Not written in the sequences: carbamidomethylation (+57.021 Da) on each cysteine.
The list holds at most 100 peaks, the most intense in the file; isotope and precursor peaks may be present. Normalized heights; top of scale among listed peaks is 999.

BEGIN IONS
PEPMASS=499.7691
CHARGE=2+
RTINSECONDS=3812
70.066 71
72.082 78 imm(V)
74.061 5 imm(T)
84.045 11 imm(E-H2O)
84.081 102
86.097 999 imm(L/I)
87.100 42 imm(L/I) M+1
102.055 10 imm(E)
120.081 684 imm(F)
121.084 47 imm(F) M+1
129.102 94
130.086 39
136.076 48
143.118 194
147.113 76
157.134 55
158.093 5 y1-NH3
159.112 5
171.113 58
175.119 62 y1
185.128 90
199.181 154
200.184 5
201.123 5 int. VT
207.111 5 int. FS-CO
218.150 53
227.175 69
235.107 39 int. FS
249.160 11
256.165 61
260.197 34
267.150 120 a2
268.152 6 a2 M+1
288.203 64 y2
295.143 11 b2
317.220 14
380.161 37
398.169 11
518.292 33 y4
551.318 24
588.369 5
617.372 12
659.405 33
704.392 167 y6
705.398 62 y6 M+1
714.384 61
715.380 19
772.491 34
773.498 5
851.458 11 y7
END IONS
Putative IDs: {"FFSVTELR": "confident"}
Modified residues: none
Calculated monoisotopic mass: 997.5233 Da
Bond coverage: 5 of 7
Observed mass: 997.524 Da
Residues whose order the peaks leave open: S3-V4, T5-E6

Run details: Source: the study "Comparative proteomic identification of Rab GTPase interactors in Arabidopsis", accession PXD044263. This sample is of Arabidopsis thaliana origin. Digestion protease: trypsin. Mass spectrometer used: Q Exactive.